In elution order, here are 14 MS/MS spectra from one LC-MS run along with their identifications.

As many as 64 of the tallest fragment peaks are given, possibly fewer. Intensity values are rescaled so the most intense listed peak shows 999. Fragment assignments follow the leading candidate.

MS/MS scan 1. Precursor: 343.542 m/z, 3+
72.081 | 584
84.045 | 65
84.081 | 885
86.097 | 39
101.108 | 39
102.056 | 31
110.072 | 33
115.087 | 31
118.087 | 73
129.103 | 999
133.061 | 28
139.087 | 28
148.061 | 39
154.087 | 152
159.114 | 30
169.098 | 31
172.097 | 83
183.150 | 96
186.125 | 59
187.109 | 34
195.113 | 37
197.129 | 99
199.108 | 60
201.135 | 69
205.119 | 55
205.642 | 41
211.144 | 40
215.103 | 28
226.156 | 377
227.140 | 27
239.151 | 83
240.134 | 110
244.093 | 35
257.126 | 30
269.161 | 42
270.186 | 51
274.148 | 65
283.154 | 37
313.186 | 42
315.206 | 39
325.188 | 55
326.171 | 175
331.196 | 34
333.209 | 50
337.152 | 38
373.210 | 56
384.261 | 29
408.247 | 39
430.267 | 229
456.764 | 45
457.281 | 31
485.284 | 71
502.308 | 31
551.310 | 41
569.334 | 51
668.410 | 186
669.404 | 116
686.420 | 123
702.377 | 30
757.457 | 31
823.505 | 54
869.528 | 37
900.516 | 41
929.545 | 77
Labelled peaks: 118.087 y1 +V | 205.119 y2 +S | 430.267 y4 +PK | 686.420 y6 +QK | 900.516 y8 +VD | 187.109 y2-H2O | 668.410 y6-H2O | 211.144 b2-NH3 | 325.188 b3-H2O | 326.171 b3-NH3 | 101.108 a1 | 315.206 a3 | 313.186 int PKS | 72.081 V immonium | 84.045 Q-NH3 immonium | 84.081 K-NH3 immonium
Call: KVDQKPKSV (very strong, 99%)
Theoretical neutral mass: 1027.6026 Da
Matched intensity: 42%
Cleavages seen: 5 of 8
From protein: CASP8-associated protein 2 (CASP8AP2, Q9UKL3)
Protein's organism: Homo sapiens
Measured neutral mass: 1027.604 Da
Residues the ladder does not order: V2-D3, Q4-K5, P6-K7

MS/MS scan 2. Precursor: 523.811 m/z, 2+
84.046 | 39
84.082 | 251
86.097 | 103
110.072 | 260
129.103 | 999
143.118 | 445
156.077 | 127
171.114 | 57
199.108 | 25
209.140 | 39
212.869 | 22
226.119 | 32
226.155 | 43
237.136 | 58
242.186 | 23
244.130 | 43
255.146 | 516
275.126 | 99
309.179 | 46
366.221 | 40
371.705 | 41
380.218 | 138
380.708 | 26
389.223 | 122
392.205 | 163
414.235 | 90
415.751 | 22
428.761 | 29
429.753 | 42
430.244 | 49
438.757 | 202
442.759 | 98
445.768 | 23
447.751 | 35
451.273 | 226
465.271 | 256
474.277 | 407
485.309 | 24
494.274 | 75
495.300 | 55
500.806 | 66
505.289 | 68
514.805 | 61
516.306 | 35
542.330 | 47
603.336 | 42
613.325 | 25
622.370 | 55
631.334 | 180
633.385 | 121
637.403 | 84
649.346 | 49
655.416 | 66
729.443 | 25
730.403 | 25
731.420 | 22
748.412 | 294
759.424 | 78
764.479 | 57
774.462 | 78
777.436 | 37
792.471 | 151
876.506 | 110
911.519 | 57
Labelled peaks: 255.146 y2 +HV | 392.205 y3 +H | 505.289 y4 +I | 633.385 y5 +K | 748.412 y6 +D | 876.506 y7 +K | 438.757 y7++ | 495.300 y8++ +L | 171.114 b2 +GL | 414.235 b4 +KD | 542.330 b5 +K | 655.416 b6 +I | 792.471 b7 +H | 465.271 b8++ +H | 237.136 y2-H2O | 730.403 y6-H2O | 429.753 y7-H2O++ | 430.244 y7-NH3++ | 199.108 b4-NH3++ | 637.403 b6-H2O | 774.462 b7-H2O | 911.519 b8-H2O | 143.118 a2 | 764.479 a7 | 514.805 precursor-H2O++ | 242.186 int LK | 244.130 int KD | 275.126 int HH | 485.309 int LKDK | 494.274 int DKIH | 516.306 int KIHH | 84.082 K-NH3 immonium | 86.097 L/I immonium | 110.072 H immonium
Call: GLKDKIHHV (very strong, 99%)
Theoretical neutral mass: 1045.6033 Da
Matched intensity: 57%
Cleavages seen: 8 of 8
From protein: Ganglioside-induced differentiation-associated protein 2 (GDAP2, Q9NXN4)
Protein's organism: Homo sapiens
Measured neutral mass: 1045.607 Da
Residues the ladder does not order: none

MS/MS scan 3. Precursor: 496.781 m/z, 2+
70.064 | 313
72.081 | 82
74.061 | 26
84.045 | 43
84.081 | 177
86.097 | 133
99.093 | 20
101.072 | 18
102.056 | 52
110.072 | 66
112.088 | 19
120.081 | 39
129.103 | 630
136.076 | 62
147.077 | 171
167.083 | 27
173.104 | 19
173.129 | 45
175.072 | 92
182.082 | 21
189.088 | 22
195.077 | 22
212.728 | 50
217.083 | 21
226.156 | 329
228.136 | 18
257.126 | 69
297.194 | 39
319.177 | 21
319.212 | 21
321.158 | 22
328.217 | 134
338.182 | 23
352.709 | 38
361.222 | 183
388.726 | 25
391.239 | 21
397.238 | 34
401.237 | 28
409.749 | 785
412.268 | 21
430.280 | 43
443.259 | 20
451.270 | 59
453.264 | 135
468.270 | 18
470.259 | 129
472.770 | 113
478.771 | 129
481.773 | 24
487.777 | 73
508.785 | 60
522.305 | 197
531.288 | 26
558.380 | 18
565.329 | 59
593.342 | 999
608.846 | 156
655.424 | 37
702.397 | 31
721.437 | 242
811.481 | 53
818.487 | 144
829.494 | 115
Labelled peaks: 182.082 y1 +Y | 338.182 y2 +R | 451.270 y3 +L | 522.305 y4 +A | 593.342 y5 +A | 721.437 y6 +K | 361.222 y6++ | 818.487 y7 +P | 409.749 y7++ | 453.264 y8++ +S | 175.072 b2 +SS | 811.481 b8 | 321.158 y2-NH3 | 352.709 y6-NH3++ | 401.237 y7-NH3++ | 397.238 b8-H2O++ | 147.077 a2 | 487.777 precursor-H2O++ | 226.156 int PK | 297.194 int PKA | 412.268 int AALR | 70.064 P immonium | 84.081 K-NH3 immonium | 86.097 L/I immonium | 112.088 R-NH3 immonium | 136.076 Y immonium
Call: SSPKAALRY (very strong, 99%)
Theoretical neutral mass: 991.5451 Da
Matched intensity: 64%
Cleavages seen: 8 of 8
From protein: Coatomer subunit gamma-1 (COPG1, Q9Y678)
Protein's organism: Homo sapiens
Measured neutral mass: 991.547 Da
Residues the ladder does not order: none

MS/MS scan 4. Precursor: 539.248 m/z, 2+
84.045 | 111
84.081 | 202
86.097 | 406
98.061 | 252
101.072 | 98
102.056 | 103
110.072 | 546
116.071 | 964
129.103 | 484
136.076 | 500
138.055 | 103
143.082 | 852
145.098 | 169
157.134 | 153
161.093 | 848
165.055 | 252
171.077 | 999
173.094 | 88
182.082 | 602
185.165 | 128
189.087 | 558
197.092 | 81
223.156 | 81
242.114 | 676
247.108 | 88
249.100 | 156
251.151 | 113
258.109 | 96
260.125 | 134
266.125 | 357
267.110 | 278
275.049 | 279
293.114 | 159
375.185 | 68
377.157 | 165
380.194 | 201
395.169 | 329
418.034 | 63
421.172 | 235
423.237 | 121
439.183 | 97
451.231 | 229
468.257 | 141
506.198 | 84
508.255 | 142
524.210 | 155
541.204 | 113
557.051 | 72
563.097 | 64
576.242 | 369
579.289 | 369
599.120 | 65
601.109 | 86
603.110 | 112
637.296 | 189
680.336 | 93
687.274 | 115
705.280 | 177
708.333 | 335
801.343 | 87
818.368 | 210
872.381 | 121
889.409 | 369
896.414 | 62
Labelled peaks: 182.082 y1 +Y | 439.183 y3 +QE | 576.242 y4 +H | 705.280 y5 +E | 818.368 y6 +L | 889.409 y7 +A | 189.087 b2 +ST | 260.125 b3 +A | 896.414 b8 | 293.114 y2-H2O | 421.172 y3-H2O | 687.274 y5-H2O | 801.343 y6-NH3 | 872.381 y7-NH3 | 171.077 b2-H2O | 242.114 b3-H2O | 375.185 b7-H2O++ | 161.093 a2 | 145.098 int TA-CO | 173.094 int TA | 249.100 int EH-H2O | 258.109 int QE | 266.125 int HQ | 267.110 int EH | 377.157 int EHQ-H2O | 380.194 int LEH | 395.169 int EHQ | 451.231 int ALEH | 508.255 int LEHQ | 524.210 int EHQE | 84.045 E-H2O immonium | 86.097 L/I immonium | 101.072 Q immonium | 102.056 E immonium | 110.072 H immonium | 136.076 Y immonium
Call: STALEHQEY (very strong, 99%)
Theoretical neutral mass: 1076.4775 Da
Matched intensity: 63%
Cleavages seen: 6 of 8
From protein: Complement component 1 Q subcomponent-binding protein, mitochondrial (C1QBP, Q07021)
Protein's organism: Homo sapiens
Measured neutral mass: 1076.481 Da
Residues the ladder does not order: S1-T2, Q7-E8

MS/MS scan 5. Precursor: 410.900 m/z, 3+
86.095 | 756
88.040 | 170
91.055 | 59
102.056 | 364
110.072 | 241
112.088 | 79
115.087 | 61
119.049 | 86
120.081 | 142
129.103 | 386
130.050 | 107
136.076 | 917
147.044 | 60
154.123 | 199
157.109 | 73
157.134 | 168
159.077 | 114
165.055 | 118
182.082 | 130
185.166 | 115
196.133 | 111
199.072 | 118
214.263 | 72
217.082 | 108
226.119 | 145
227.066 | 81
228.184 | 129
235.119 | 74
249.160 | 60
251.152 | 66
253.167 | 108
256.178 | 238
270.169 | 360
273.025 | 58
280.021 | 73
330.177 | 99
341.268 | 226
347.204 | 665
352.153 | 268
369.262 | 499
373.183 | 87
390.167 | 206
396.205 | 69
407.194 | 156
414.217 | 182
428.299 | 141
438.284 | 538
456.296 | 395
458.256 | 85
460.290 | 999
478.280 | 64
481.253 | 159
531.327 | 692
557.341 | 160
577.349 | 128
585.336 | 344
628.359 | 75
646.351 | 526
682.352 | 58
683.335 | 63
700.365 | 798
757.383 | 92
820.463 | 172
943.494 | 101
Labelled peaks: 347.204 y3 +RTA | 460.290 y4 +I | 531.327 y5 +A | 646.351 y6 +D | 256.178 b2 +RV | 369.262 b3 +L | 456.296 b4 +S | 585.336 b5 +E | 700.365 b6 +D | 330.177 y3-NH3 | 757.383 y7-H2O | 438.284 b4-H2O | 682.352 b6-H2O | 683.335 b6-NH3 | 228.184 a2 | 341.268 a3 | 428.299 a4 | 557.341 a5 | 199.072 int SE-H2O | 217.082 int SE | 86.095 L/I immonium | 88.040 D immonium | 102.056 E immonium | 112.088 R-NH3 immonium
Call: RVLSEDAIRTA (very strong, 99%)
Theoretical neutral mass: 1229.6728 Da
Matched intensity: 58%
Cleavages seen: 7 of 10
From protein: Thymidylate kinase (DTYMK, P23919)
Protein's organism: Homo sapiens
Measured neutral mass: 1229.678 Da
Residues the ladder does not order: R1-V2, R9-A11

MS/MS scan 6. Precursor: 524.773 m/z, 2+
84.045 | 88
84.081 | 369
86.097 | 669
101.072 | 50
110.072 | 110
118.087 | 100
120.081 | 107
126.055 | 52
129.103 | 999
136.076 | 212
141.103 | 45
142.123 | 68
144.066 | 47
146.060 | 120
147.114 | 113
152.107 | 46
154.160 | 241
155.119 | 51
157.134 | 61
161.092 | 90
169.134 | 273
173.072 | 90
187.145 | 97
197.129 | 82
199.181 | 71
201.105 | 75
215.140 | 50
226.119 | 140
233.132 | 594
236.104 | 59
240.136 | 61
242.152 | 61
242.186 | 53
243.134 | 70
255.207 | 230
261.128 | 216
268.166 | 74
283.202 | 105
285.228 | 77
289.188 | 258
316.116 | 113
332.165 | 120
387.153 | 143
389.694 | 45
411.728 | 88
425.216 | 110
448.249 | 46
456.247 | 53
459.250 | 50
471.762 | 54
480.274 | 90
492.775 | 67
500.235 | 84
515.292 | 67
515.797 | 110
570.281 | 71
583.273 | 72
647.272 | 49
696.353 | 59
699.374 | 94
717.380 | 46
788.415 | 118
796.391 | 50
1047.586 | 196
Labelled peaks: 161.092 y2 +AA | 289.188 y3 +K | 717.380 y7 | 788.415 y8 +A | 261.128 b2 +M(+15.99)L | 332.165 b3 +A | 647.272 b6 +EDA | 699.374 y7-H2O | 197.129 b2-CH4SO | 268.166 b3-CH4SO | 583.273 b6-CH4SO | 696.353 b7-CH4SO | 233.132 a2 | 492.775 precursor-CH4SO++ | 316.116 int AED | 387.153 int AEDA | 84.045 E-H2O immonium | 84.081 K-NH3 immonium | 86.097 L/I immonium
Call: M(+15.99)LAEDAIKAA (very strong, 99%)
Theoretical neutral mass: 1047.5270 Da
Matched intensity: 40%
Cleavages seen: 5 of 9
From protein: Iron-sulfur cluster assembly enzyme ISCU (ISCU, Q9H1K1)
Protein's organism: Homo sapiens
Measured neutral mass: 1047.531 Da
Residues the ladder does not order: M1-L2, E4-A6

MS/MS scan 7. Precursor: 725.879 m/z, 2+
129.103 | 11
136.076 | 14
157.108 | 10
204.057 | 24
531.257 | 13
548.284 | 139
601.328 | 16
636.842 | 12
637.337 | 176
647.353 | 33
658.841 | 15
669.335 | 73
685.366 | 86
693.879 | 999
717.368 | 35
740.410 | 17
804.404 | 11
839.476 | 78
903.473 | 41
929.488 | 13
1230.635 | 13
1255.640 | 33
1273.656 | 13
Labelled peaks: 804.404 y7 | 903.473 y8 +V | 548.284 b4 | 647.353 b5 +V | 929.488 b8 +PAN | 740.410 y7-CH4SO | 839.476 y8-CH4SO | 531.257 b4-NH3 | 693.879 precursor-CH4SO++ | 717.368 precursor-NH3++ | 136.076 Y immonium
Call: RLYDVPANSM(+15.99)RL (strong, 90%)
Theoretical neutral mass: 1449.7398 Da
Matched intensity: 74%
Cleavages seen: 3 of 11
From protein: Mitotic checkpoint protein BUB3 (BUB3, O43684)
Protein's organism: Homo sapiens
Measured neutral mass: 1449.743 Da
Residues the ladder does not order: R1-D4, P6-N8, S9-L12

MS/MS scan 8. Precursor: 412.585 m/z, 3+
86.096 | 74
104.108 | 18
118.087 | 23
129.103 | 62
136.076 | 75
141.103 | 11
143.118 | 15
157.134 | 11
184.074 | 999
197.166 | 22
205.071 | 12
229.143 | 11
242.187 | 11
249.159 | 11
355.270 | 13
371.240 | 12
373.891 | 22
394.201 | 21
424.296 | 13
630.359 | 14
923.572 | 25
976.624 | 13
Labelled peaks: 118.087 y1 +V | 242.187 b2 +KI | 355.270 b3 +L | 424.296 b4-H2O | 86.096 L/I immonium | 136.076 Y immonium
Call: KILSTGKYLNV (strong, 90%)
Theoretical neutral mass: 1234.7285 Da
Matched intensity: 14%
Cleavages seen: 3 of 10
From protein: Gamma-tubulin complex component 2 (TUBGCP2, Q9BSJ2)
Protein's organism: Homo sapiens
Measured neutral mass: 1234.733 Da
Residues the ladder does not order: K1-I2, S4-N10

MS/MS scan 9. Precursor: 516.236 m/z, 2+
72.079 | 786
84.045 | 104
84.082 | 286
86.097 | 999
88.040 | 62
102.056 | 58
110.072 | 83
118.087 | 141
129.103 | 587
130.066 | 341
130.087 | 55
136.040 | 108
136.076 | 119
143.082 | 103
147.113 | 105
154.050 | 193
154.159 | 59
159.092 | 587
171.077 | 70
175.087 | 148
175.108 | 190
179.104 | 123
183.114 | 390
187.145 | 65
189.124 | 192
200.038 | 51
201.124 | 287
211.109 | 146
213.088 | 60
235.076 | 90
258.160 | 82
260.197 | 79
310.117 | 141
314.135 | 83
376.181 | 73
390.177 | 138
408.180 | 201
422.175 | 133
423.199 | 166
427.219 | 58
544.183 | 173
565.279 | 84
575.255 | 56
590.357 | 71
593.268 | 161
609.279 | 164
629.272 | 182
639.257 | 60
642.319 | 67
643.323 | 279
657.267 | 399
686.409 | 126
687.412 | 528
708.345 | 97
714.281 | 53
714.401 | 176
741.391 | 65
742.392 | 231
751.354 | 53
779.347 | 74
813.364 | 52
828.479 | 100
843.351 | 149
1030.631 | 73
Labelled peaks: 189.124 y2 +VA | 235.076 b2 +SM(+15.99) | 544.183 b5 +GDH | 657.267 b6 +L | 843.351 b7 +W | 422.175 b7++ | 171.077 b2-CH4SO | 593.268 b6-CH4SO | 639.257 b6-H2O | 779.347 b7-CH4SO | 629.272 a6 | 310.117 int GDH | 423.199 int GDHL | 72.079 V immonium | 86.097 L/I immonium | 88.040 D immonium | 110.072 H immonium | 159.092 W immonium
Call: SM(+15.99)GDHLWVA (strong, 90%)
Theoretical neutral mass: 1030.4542 Da
Matched intensity: 40%
Cleavages seen: 4 of 8
From protein: Glutamine synthetase (GLUL, P15104)
Protein's organism: Homo sapiens
Measured neutral mass: 1030.457 Da
Residues the ladder does not order: S1-M2, G3-H5, V8-A9

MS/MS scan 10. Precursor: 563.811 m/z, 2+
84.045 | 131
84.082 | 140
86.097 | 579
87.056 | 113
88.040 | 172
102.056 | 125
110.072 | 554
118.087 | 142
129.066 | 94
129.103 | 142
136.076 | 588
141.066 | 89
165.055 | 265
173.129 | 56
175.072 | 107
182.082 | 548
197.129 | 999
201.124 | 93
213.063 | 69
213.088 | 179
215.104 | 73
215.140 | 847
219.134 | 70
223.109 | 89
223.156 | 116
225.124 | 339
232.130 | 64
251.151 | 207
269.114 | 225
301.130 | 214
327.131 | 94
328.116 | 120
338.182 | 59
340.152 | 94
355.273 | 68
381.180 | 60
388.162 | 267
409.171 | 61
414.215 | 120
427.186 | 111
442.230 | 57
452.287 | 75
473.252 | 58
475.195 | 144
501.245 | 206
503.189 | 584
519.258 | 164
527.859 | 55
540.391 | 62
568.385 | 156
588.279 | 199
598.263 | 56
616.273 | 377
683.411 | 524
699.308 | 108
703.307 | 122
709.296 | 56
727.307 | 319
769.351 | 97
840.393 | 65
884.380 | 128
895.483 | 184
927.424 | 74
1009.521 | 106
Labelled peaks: 118.087 y1 +V | 232.130 y2 +N | 355.273 b3 +KLL | 568.385 b5 +NV | 683.411 b6 +D | 895.483 b8 +PD | 215.104 y2-NH3 | 427.186 y4-NH3 | 452.287 b4-NH3 | 540.391 a5 | 84.082 K-NH3 immonium | 86.097 L/I immonium | 87.056 N immonium | 88.040 D immonium
Call: KLLNVDPDNV (very strong, 99%)
Theoretical neutral mass: 1125.6030 Da
Matched intensity: 20%
Cleavages seen: 5 of 9
From protein: Growth arrest and DNA damage-inducible protein GADD45 alpha (GADD45A, P24522)
Protein's organism: Homo sapiens
Measured neutral mass: 1125.607 Da
Residues the ladder does not order: K1-L3, N4-V5, P7-D8

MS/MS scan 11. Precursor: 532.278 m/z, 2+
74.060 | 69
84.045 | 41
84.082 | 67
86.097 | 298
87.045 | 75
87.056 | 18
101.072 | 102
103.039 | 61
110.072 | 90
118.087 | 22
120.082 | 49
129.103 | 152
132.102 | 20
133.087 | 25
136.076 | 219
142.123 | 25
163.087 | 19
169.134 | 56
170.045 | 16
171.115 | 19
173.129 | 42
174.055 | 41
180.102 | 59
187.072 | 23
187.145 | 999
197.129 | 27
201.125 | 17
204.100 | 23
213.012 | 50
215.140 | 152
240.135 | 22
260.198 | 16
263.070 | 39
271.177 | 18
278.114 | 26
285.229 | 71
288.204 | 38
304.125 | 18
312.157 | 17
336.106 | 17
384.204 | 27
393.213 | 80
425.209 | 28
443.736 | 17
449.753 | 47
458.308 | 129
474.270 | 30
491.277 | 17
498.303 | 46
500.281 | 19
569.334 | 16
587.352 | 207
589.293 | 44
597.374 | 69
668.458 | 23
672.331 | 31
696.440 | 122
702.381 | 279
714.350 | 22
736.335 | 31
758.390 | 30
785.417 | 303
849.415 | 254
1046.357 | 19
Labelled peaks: 132.102 y1 +L | 288.204 y2 +R | 458.308 y4 +GL | 587.352 y5 +E | 702.381 y6 +D | 849.415 y7 +M(+15.99) | 425.209 y7++ | 215.140 b2 +TL | 271.177 y2-NH3 | 569.334 y5-H2O | 785.417 y7-CH4SO | 393.213 y7-CH4SO++ | 197.129 b2-H2O | 74.060 a1 | 187.145 a2 | 500.281 precursor-CH4SO++ | 171.115 int GL | 187.072 int EG | 263.070 int M(+15.99)D | 84.045 E-H2O immonium | 86.097 L/I immonium
Call: TLM(+15.99)DEGLRL (very strong, 99%)
Theoretical neutral mass: 1062.5379 Da
Matched intensity: 61%
Cleavages seen: 6 of 8
From protein: NGFI-A-binding protein 2 (NAB2, Q15742)
Protein's organism: Homo sapiens
Measured neutral mass: 1062.541 Da
Residues the ladder does not order: T1-L2, G6-L7

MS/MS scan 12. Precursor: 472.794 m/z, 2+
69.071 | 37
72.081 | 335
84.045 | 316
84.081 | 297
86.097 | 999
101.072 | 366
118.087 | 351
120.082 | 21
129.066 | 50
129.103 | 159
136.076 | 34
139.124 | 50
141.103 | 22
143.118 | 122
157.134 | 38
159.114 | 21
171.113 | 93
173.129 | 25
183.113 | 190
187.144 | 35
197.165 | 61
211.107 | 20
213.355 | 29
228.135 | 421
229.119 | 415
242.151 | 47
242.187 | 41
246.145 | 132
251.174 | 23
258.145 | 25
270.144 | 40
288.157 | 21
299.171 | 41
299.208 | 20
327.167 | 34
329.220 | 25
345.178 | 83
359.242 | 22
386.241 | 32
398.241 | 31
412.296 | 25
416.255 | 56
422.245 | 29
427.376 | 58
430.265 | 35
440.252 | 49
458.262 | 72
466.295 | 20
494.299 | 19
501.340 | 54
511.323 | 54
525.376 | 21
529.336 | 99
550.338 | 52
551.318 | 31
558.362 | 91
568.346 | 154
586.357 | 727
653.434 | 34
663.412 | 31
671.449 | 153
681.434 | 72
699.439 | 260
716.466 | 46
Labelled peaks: 118.087 y1 +V | 246.145 y2 +Q | 242.187 b2 +KL | 329.220 b3 +S | 416.255 b4 +S | 529.336 b5 +I | 586.357 b6 +G | 699.439 b7 +I | 228.135 y2-H2O | 229.119 y2-NH3 | 398.241 b4-H2O | 511.323 b5-H2O | 568.346 b6-H2O | 681.434 b7-H2O | 501.340 a5 | 558.362 a6 | 671.449 a7 | 143.118 int IG-CO | 171.113 int IG | 242.151 int IQ | 258.145 int SIG | 270.144 int LSS-H2O | 288.157 int LSS | 299.171 int GIQ | 345.178 int SSIG | 72.081 V immonium | 84.045 Q-NH3 immonium | 84.081 K-NH3 immonium | 86.097 L/I immonium | 101.072 Q immonium
Call: KLSSIGIQV (very strong, 99%)
Theoretical neutral mass: 943.5702 Da
Matched intensity: 80%
Cleavages seen: 7 of 8
From protein: Disks large-associated protein 4 (DLGAP4, Q9Y2H0)
Protein's organism: Homo sapiens
Measured neutral mass: 943.573 Da
Residues the ladder does not order: K1-L2

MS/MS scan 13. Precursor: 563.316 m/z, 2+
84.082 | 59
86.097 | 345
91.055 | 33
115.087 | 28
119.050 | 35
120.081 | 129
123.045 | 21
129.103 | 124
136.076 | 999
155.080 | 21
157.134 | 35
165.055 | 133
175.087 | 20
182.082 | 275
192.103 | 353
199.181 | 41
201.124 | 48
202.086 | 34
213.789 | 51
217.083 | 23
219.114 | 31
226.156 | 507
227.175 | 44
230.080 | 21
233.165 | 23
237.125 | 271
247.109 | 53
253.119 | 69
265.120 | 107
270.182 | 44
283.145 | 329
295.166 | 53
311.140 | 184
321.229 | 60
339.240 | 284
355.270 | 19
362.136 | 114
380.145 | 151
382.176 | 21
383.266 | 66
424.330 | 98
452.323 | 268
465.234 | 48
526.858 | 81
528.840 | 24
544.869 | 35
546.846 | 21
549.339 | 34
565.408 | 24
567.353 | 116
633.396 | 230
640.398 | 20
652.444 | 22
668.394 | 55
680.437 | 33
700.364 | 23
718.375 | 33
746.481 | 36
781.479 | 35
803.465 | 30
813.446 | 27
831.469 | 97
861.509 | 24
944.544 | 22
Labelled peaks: 182.082 y1 +Y | 295.166 y2 +I | 633.396 y5 +PKI | 746.481 y6 +I | 861.509 y7 +D | 265.120 b2 +YT | 380.145 b3 +D | 718.375 b6 +IPK | 831.469 b7 +I | 944.544 b8 +I | 247.109 b2-H2O | 362.136 b3-H2O | 700.364 b6-H2O | 813.446 b7-H2O | 237.125 a2 | 803.465 a7 | 199.181 int II-CO | 217.083 int TD | 226.156 int PK | 227.175 int II | 339.240 int IPK | 355.270 int KII | 452.323 int IPKI | 84.082 K-NH3 immonium | 86.097 L/I immonium | 136.076 Y immonium
Call: YTDIPKIIY (very strong, 99%)
Theoretical neutral mass: 1124.6118 Da
Matched intensity: 62%
Cleavages seen: 6 of 8
From protein: Regulator of telomere elongation helicase 1 (RTEL1, Q9NZ71)
Protein's organism: Homo sapiens
Measured neutral mass: 1124.617 Da
Residues the ladder does not order: Y1-T2, P5-K6

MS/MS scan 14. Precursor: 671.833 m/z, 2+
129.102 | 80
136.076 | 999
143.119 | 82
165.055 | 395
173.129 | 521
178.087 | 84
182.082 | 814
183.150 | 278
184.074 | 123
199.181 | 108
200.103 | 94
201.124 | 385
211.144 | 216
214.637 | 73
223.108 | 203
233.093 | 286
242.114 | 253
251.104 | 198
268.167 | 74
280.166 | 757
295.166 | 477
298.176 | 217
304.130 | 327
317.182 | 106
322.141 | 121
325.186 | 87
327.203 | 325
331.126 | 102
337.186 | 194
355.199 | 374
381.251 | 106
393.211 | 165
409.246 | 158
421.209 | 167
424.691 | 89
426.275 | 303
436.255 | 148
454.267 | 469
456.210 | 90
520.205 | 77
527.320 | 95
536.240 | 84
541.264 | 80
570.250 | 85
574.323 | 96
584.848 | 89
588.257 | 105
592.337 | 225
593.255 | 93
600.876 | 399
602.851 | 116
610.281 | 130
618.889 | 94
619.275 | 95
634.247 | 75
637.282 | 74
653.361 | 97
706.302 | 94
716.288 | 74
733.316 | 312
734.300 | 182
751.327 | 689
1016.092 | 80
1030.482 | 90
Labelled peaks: 182.082 y1 +Y | 295.166 y2 +L | 592.337 y5 +PLS | 251.104 b2 +YS | 322.141 b3 +A | 421.209 b4 +V | 536.240 b5 +D | 637.282 b6 +T | 751.327 b7 +N | 574.323 y5-H2O | 233.093 b2-H2O | 304.130 b3-H2O | 619.275 b6-H2O | 733.316 b7-H2O | 734.300 b7-NH3 | 1030.482 b10-H2O | 223.108 a2 | 393.211 a4 | 280.166 int PLS-H2O | 298.176 int PLS | 325.186 int NPL | 331.126 int DTN | 136.076 Y immonium
Call: YSAVDTNPLSLY (very strong, 99%)
Theoretical neutral mass: 1341.6452 Da
Matched intensity: 49%
Cleavages seen: 8 of 11
From protein: Ethanolaminephosphotransferase 1 (SELENOI, Q9C0D9)
Protein's organism: Homo sapiens
Measured neutral mass: 1341.651 Da
Residues the ladder does not order: Y1-S2, P8-S10

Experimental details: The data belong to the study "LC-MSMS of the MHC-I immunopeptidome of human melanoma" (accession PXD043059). The biological material was derived from Homo sapiens. Sample details: extract: MHC class I immunoprecipitated peptides. No protease step here; the peptides were measured undigested. Acquisition instrument: orbitrap.